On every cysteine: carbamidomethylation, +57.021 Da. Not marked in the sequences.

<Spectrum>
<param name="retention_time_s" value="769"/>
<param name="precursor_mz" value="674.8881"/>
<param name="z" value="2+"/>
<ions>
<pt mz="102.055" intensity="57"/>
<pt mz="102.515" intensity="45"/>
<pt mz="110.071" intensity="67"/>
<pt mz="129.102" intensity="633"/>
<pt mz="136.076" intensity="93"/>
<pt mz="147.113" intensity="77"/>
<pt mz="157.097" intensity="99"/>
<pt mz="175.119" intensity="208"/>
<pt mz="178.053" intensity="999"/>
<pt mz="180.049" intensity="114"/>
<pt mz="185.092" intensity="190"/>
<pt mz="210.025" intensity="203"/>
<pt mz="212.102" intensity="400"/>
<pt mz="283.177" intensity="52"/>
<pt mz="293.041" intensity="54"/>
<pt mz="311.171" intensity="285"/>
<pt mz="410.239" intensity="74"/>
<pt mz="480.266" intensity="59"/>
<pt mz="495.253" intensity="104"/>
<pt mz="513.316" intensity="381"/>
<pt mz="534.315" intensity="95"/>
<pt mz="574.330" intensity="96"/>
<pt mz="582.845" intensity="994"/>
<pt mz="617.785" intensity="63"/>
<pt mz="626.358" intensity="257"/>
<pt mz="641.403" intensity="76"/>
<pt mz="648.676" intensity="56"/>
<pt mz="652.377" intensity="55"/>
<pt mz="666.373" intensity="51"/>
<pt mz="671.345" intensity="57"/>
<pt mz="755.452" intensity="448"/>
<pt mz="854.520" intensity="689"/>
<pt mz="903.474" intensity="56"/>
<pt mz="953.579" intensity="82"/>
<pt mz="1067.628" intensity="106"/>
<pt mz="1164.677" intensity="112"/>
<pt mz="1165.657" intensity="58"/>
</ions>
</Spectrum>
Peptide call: PSPNVVNKPLQR
Est. probability: 0.99
Elemental formula: C59H101N19O17
Theoretical neutral mass: 1347.7623 Da
Error: -0.5 ppm
Intensity explained: 64%
Species: Homo sapiens
Order taken from the database: P9-Q11
Ions assigned: 175.119 y1, 513.316 y4, 641.403 y5, 755.452 y6, 854.520 y7, 953.579 y8, 1067.628 y9, 534.315 y9++, 1164.677 y10, 582.845 y10++, 626.358 y11++, 185.092 b2, 495.253 b5, 574.330 y10-NH3++, 157.097 a2, 666.373 precursor-NH3++, 212.102 internal PN, 311.171 internal PNV, 410.239 internal PNVV, 652.377 internal PNVVNK

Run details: Organism(s): Homo sapiens. Experimental condition: material: ejaculated spermatozoa. Fragment ions were generated by HCD.